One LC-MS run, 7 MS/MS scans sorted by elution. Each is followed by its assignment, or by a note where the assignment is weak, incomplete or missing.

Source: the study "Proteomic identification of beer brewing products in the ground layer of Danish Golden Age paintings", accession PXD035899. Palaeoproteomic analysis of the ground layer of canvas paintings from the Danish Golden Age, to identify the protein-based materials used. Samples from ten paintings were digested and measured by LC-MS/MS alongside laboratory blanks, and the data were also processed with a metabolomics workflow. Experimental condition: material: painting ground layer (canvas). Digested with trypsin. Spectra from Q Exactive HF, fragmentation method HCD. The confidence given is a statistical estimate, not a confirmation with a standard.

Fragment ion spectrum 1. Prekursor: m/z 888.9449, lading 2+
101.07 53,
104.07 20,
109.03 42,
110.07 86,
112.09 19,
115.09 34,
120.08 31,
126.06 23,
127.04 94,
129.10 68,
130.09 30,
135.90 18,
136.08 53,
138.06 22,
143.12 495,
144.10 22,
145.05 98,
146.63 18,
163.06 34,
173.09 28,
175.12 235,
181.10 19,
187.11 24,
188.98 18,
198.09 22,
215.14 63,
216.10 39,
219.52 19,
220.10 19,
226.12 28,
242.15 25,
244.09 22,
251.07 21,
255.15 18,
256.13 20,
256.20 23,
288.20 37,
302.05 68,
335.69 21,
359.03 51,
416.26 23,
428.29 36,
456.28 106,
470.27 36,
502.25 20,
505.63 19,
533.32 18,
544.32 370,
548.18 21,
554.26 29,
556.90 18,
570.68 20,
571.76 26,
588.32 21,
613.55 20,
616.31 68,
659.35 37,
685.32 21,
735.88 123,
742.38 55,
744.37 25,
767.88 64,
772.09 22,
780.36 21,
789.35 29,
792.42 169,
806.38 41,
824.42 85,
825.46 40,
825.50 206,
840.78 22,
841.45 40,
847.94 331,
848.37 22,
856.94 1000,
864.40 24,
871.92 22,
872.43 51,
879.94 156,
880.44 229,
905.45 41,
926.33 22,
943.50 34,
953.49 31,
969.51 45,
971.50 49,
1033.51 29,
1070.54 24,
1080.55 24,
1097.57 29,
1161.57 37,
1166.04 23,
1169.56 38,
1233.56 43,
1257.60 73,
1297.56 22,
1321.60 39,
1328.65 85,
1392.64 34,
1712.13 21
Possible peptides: no peptide assigned

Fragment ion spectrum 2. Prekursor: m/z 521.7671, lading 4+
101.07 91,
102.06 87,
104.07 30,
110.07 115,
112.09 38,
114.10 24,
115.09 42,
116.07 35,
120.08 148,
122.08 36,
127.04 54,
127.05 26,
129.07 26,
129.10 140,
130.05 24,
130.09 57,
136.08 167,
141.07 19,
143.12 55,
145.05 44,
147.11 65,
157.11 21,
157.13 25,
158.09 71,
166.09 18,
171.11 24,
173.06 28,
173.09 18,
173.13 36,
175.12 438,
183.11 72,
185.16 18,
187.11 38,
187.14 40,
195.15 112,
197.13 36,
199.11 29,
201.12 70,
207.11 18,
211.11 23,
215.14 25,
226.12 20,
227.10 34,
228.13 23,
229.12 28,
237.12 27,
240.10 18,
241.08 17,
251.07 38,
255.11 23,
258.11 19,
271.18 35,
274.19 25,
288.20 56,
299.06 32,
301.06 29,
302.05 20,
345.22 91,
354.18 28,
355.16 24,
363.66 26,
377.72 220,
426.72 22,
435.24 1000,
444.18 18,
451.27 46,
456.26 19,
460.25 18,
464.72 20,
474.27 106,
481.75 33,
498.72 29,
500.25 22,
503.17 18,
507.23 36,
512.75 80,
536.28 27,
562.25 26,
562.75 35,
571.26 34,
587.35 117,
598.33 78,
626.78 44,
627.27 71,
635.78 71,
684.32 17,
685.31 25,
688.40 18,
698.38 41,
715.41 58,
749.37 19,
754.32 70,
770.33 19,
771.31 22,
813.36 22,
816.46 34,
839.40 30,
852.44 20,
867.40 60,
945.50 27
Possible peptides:
#1 QQ[Deamidated]QHHQPQQEVQLEGLR (prob. 60%)
#2 Q[Deamidated]QQHHQPQQEVQLEGLR (prob. 30%)
Too few site-determining ions to place the modification firmly.
Annotation for the first candidate: y(1) = 175.12 | y(5) = 587.35 | immonium H = 110.07 | y(4) = 474.27 | a(1) = 101.07 | y(3) = 345.22 | immonium E = 102.06 | b(10)-NH3++ = 627.27 | b(10)++ = 635.78 | y(1)-NH3 = 158.09 | y(6) = 715.41 | y(2) = 288.20 | b(10)-H2O++ = 626.78 | y(6)-NH3 = 698.38 | immonium R-NH3 = 112.09 | b(8)++ = 507.23 | b(9)-NH3++ = 562.75 | y(2)-NH3 = 271.18 | b(9)++ = 571.26 | b(8)-NH3++ = 498.72 | internal-QPQ = 354.18 | b(9)-H2O++ = 562.25 | b(11)++ = 685.31 | b(6)-NH3 = 771.31 | y(1)-H2O = 157.11 | b(2) = 258.11 | b(6)-H2O = 770.33 | y(4)-H2O = 456.26 | b(2)-H2O = 240.10 | b(2)-NH3 = 241.08

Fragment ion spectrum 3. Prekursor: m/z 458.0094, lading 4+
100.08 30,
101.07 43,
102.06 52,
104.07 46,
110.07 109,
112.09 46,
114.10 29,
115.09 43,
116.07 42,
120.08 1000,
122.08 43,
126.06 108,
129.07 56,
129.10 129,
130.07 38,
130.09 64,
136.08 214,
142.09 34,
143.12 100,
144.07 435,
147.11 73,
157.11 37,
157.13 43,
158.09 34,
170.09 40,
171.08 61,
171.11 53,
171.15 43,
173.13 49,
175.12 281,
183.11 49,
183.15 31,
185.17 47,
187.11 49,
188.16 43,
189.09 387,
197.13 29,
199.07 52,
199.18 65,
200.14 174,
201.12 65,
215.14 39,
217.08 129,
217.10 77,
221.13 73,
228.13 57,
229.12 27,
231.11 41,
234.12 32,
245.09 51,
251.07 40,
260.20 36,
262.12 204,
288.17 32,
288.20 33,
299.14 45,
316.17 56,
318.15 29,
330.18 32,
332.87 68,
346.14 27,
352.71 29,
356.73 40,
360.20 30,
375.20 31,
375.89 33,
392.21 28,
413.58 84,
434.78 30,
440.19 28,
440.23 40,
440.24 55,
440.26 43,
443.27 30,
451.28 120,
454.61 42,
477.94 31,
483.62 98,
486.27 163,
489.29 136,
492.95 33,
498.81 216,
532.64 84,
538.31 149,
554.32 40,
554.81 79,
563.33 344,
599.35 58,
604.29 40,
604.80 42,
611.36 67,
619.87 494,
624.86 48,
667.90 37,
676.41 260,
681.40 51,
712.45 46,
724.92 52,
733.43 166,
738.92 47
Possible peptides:
#1 DTFNLLEQRPK[Methyl]IANR (prob. 85%)
Annotation: immonium F = 120.08 | y(10)++ = 619.87 | a(2) = 189.09 | y(9)++ = 563.33 | y(1) = 175.12 | y(11)++ = 676.41 | y(8)++ = 498.81 | internal-FN = 262.12 | internal-NL-CO = 200.14 | y(12)++ = 733.43 | y(13)+++ = 538.31 | y(12)+++ = 489.29 | b(2) = 217.08 | y(11)+++ = 451.28 | y(10)+++ = 413.58 | y(9)-NH3++ = 554.81 | y(8)+++ = 332.87 | y(10)-NH3++ = 611.36 | internal-NL = 228.13 | y(12)-NH3++ = 724.92 | immonium E = 102.06 | b(2)-H2O = 199.07 | immonium R-NH3 = 112.09 | y(6) = 712.45 | immonium Q = 101.07 | y(9)-H2O++ = 554.32 | y(6)++ = 356.73 | y(11)-NH3++ = 667.90 | y(1)-H2O = 157.11 | y(1)-NH3 = 158.09 | y(9)+++ = 375.89 | internal-FN-CO = 234.12 | internal-FNL = 375.20 | y(3) = 360.20 | y(7)++ = 434.78 | b(3)-H2O = 346.14

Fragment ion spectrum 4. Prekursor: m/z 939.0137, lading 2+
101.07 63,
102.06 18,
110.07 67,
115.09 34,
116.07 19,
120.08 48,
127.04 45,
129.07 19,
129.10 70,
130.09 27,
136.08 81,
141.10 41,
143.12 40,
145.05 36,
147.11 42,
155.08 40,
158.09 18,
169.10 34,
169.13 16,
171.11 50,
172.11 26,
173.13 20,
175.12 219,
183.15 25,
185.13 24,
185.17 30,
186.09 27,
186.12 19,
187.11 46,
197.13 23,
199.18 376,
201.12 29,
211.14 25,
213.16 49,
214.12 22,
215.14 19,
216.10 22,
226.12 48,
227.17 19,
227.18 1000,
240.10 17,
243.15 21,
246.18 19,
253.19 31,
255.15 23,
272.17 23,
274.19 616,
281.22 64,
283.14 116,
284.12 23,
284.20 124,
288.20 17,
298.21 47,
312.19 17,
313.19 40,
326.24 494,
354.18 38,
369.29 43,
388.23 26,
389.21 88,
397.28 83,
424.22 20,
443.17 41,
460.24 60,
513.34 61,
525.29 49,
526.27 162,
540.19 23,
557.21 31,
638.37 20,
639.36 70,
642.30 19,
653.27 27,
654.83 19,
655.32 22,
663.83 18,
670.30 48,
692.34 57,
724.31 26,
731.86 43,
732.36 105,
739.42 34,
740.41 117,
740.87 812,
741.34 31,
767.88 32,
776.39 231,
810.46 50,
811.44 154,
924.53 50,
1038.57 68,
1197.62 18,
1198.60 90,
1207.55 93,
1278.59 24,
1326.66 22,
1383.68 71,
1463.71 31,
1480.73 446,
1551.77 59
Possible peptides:
#1 LLVAPGQC[Carbamidomethyl]NLATIHN[Deamidated]VR (prob. 99%)
Annotation: b(2) = 227.18 | y(13)++ = 740.87 | y(2) = 274.19 | b(3) = 326.24 | y(13) = 1480.73 | a(2) = 199.18 | y(14)++ = 776.39 | y(1) = 175.12 | y(4) = 526.27 | y(7) = 811.44 | internal-LVA = 284.20 | y(6) = 740.41 | internal-PGQ = 283.14 | y(13)-NH3++ = 732.36 | y(10) = 1198.60 | y(3) = 389.21 | b(4) = 397.28 | y(12) = 1383.68 | y(5) = 639.36 | y(9) = 1038.57 | immonium H = 110.07 | immonium Q = 101.07 | y(14) = 1551.77 | y(12)++ = 692.34 | y(8) = 924.53 | internal-VA = 171.11 | internal-LV = 213.16 | internal-PGQC[Carbamidomethyl]NL = 670.30 | internal-APG = 226.12 | a(4) = 369.29 | y(13)-H2O++ = 731.86 | internal-PGQC[Carbamidomethyl] = 443.17 | internal-AP-CO = 141.10 | internal-PG = 155.08 | internal-VA-CO = 143.12 | internal-APGQ = 354.18 | internal-AP = 169.10 | y(14)-NH3++ = 767.88 | internal-PGQC[Carbamidomethyl]N = 557.21 | y(13)-NH3 = 1463.71 | internal-LV-CO = 185.17 | internal-GQ = 186.09 | internal-LA = 185.13 | internal-TI-H2O = 197.13 | y(11)-NH3++ = 655.32 | y(11) = 1326.66 | y(11)-H2O++ = 654.83 | internal-TI = 215.14 | y(11)++ = 663.83 | y(1)-NH3 = 158.09

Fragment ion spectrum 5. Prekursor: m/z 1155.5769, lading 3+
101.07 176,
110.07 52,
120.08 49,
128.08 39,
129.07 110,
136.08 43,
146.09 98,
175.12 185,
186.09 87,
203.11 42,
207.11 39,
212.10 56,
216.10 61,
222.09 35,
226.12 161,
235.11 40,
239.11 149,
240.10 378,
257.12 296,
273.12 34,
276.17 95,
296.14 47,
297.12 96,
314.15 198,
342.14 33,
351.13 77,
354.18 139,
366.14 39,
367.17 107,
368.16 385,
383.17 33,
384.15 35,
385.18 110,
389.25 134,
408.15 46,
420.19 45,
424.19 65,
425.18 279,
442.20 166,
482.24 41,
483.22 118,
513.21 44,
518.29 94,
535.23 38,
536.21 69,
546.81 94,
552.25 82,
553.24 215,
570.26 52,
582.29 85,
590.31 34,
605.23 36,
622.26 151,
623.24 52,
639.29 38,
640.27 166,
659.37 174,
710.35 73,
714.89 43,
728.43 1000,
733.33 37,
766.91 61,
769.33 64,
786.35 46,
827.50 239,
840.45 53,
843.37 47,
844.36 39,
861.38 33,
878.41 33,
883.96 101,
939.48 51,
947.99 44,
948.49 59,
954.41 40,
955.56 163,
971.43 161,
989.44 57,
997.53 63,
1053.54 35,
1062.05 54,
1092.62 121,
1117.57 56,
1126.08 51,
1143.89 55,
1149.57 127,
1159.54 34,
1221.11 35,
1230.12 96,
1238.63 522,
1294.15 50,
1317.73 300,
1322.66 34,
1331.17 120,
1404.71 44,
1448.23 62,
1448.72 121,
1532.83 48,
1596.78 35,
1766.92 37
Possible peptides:
#1 QQQGQSFGQPQQQ[Deamidated]VQSFSQPQHQVPIEITR (prob. 90%)
#2 QQQGQSFGQPQQ[Deamidated]QVQSFSQPQHQVPIEITR (prob. 5%)
Too few site-determining ions to place the modification firmly.
Annotation for the first candidate: y(6) = 728.43 | y(21)++ = 1238.63 | b(3)-NH3 = 368.16 | b(2)-NH3 = 240.10 | y(11) = 1317.73 | b(2) = 257.12 | b(4)-NH3 = 425.18 | y(7) = 827.50 | b(5)-NH3 = 553.24 | internal-QQG = 314.15 | y(1) = 175.12 | a(1) = 101.07 | y(11)++ = 659.37 | b(6)-NH3 = 640.27 | b(4) = 442.20 | y(8) = 955.56 | b(9)-H2O = 971.43 | internal-QP = 226.12 | b(2)-H2O = 239.11 | internal-QPQ = 354.18 | y(3) = 389.25 | parent-H2O+++ = 1149.57 | y(25)++ 13C = 1448.72 | y(9) = 1092.62 | y(23)++ = 1331.17 | internal-PQQQ[Deamidated] = 483.22 | b(3) = 385.18 | b(3)-H2O = 367.17 | y(15)++ = 883.96 | y(21)-NH3++ = 1230.12 | y(2) = 276.17 | y(4) = 518.29 | y(9)++ = 546.81 | internal-QG = 186.09 | internal-PQQQ[Deamidated]V = 582.29 | b(5)-H2O = 552.25 | internal-PQQQ[Deamidated]VQ = 710.35 | b(4)-H2O = 424.19 | y(17)++ = 997.53 | y(25)++ = 1448.23 | internal-QS = 216.10 | y(13)++ = 766.91 | y(16)++ 13C = 948.49 | b(9) = 989.44 | y(19)-NH3++ = 1117.57 | y(18)++ = 1062.05 | y(14)++ = 840.45 | b(5) = 570.26 | immonium H = 110.07 | y(19)++ = 1126.08 | y(16)-NH3++ = 939.48 | y(22)-NH3++ = 1294.15 | immonium F = 120.08 | y(13) = 1532.83 | b(8)-H2O = 843.37 | b(7)-H2O = 786.35 | internal-GQSF = 420.19 | y(16)++ = 947.99 | y(24)++ = 1404.71 | y(12)-NH3++ = 714.89 | internal-QPQQ = 482.24 | internal-SF = 235.11 | b(8)-NH3 = 844.36 | internal-SF-CO = 207.11 | b(6)-H2O = 639.29 | y(15) = 1766.92 | y(18)-NH3++ = 1053.54 | internal-GQS = 273.12 | internal-PQHQV = 590.31 | y(23)-NH3++ = 1322.66 | b(8) = 861.38

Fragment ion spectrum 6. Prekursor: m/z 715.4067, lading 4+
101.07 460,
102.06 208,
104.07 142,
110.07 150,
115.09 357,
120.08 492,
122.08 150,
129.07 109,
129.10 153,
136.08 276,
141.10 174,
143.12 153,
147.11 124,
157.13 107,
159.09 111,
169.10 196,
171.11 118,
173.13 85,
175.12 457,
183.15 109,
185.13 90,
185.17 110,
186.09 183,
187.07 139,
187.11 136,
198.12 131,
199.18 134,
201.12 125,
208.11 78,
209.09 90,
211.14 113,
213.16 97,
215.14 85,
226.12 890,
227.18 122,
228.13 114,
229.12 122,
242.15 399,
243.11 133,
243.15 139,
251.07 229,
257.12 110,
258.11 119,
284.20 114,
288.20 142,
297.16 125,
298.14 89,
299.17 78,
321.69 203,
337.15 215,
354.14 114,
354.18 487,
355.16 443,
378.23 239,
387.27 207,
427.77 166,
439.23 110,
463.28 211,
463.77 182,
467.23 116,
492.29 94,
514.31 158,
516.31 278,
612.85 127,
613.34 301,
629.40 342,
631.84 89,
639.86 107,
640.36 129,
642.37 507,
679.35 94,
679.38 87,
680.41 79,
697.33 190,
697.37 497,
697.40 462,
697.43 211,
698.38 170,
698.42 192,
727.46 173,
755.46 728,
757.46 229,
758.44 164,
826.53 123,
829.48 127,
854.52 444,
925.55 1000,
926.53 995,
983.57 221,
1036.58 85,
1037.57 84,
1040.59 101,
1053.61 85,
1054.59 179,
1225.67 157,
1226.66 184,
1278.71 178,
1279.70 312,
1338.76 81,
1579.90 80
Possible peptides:
#1 RPLFQLVQ[Deamidated]GQGIIQPQQPAQ[Deamidated]LEVIR (prob. 85%)
#2 RPLFQLVQ[Deamidated]GQGIIQPQQ[Deamidated]PAQLEVIR (prob. 5%)
Too few site-determining ions to place the modification firmly.
Annotation for the first candidate: y(8) = 926.53 | b(6) = 755.46 | b(5) = 642.37 | immonium F = 120.08 | internal-QPQ = 354.18 | immonium Q = 101.07 | y(1) = 175.12 | b(7) = 854.52 | y(5) = 629.40 | y(11) = 1279.70 | b(11)++ = 613.34 | y(4) = 516.31 | b(6)++ = 378.23 | b(8) = 983.57 | immonium E = 102.06 | y(3) = 387.27 | b(5)++ = 321.69 | y(8)++ = 463.77 | y(9) = 1054.59 | a(6) = 727.46 | b(7)++ = 427.77 | y(6) = 758.44 | b(4) = 514.31 | b(11) = 1225.67 | y(2) = 288.20 | internal-GQG = 243.11 | y(11)++ = 640.36 | y(7) = 829.48 | internal-QPA = 297.16 | a(7) = 826.53 | internal-GII = 284.20 | b(9) = 1040.59 | b(8)++ = 492.29 | internal-PAQ[Deamidated] = 298.14 | y(11)-NH3++ = 631.84 | y(9)-H2O = 1036.58 | y(9)-NH3 = 1037.57 | b(12) = 1338.76 | b(14) = 1579.90 | internal-QGI = 299.17

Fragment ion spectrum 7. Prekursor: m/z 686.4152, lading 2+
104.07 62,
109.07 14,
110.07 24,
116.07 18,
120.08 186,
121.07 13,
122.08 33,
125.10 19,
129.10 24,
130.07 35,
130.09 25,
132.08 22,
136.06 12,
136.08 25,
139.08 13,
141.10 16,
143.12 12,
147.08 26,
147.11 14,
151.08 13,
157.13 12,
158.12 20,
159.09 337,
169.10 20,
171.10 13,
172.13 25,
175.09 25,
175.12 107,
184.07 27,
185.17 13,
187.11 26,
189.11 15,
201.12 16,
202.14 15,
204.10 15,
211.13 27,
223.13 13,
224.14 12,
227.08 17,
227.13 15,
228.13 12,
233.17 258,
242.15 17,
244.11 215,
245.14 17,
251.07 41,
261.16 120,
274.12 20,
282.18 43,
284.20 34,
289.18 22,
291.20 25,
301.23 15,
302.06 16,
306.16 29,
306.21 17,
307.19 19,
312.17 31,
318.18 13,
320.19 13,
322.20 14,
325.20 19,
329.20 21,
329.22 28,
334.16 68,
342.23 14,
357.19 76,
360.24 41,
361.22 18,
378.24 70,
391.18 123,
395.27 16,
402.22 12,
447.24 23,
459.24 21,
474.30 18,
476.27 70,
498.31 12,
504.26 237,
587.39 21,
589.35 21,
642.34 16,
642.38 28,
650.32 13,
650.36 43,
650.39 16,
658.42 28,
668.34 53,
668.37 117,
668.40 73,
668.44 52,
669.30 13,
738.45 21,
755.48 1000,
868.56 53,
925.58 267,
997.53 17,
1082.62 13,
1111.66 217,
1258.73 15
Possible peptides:
#1 IFWGIPALLK[Carboxymethyl]R (prob. 75%)
Annotation: y(6) = 755.48 | immonium W = 159.09 | y(8) = 925.58 | a(2) = 233.17 | b(4) = 504.26 | y(9) = 1111.66 | internal-WG = 244.11 | immonium F = 120.08 | internal-FWG = 391.18 | b(2) = 261.16 | y(1) = 175.12 | internal-WGI = 357.19 | y(6)++ = 378.24 | a(4) = 476.27 | internal-FW = 334.16 | y(7) = 868.56 | internal-IPA = 282.18 | internal-FW-CO = 306.16 | y(5) = 658.42 | b(3) = 447.24 | y(4) = 587.39 | y(6)-NH3 = 738.45 | internal-PA = 169.10 | y(2) = 361.22 | y(3) = 474.30 | internal-IPAL = 395.27 | internal-PA-CO = 141.10 | y(10) = 1258.73